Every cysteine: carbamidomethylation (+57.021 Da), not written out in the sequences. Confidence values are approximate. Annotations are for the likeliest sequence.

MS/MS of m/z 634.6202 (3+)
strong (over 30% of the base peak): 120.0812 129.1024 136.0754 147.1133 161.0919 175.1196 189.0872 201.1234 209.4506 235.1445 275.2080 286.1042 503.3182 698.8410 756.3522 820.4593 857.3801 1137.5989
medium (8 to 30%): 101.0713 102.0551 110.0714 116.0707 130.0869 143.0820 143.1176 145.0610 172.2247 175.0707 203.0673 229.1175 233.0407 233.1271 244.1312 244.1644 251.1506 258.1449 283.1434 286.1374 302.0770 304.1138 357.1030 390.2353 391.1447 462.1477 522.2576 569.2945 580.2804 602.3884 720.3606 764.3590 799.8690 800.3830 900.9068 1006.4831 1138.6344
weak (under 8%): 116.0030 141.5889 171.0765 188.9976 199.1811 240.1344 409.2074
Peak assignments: {"147.1133": "y1", "275.2080": "y2", "390.2353": "y3", "503.3182": "y4", "602.3884": "y5", "820.4593": "y7", "1137.5989": "y10", "569.2945": "y10^2+", "698.8410": "y13^2+", "756.3522": "y14^2+", "799.8690": "y15^2+", "857.3801": "y16^2+", "900.9068": "y17^2+", "189.0872": "b2", "304.1138": "b3", "391.1447": "b4", "129.1024": "y1-H2O", "130.0869": "y1-NH3", "171.0765": "b2-H2O", "286.1042": "b3-H2O", "161.0919": "a2", "145.0610": "int GS", "175.0707": "int SD-CO", "201.1234": "int LD-CO", "203.0673": "int SD", "229.1175": "int LD", "244.1312": "int DK", "136.0754": "imm Y"}
Candidates:
- TSDSN(+0.98)GSDGPYSMVLDKK: confident, 98%
Modified residues: deamidation on N5 | Mass error: +1.4 ppm | Bonds covered: 12 of 17 | Observed mass: 1900.839 Da | Residues whose order the peaks leave open: G6-D8, G9-Y11, S12-M13

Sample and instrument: Origin (species): Arabidopsis thaliana. Sample conditions: strain: Columbia-0; genotype: wild type. Protein cleavage by trypsin. Acquisition details: instrument Q Exactive HF, fragmentation HCD.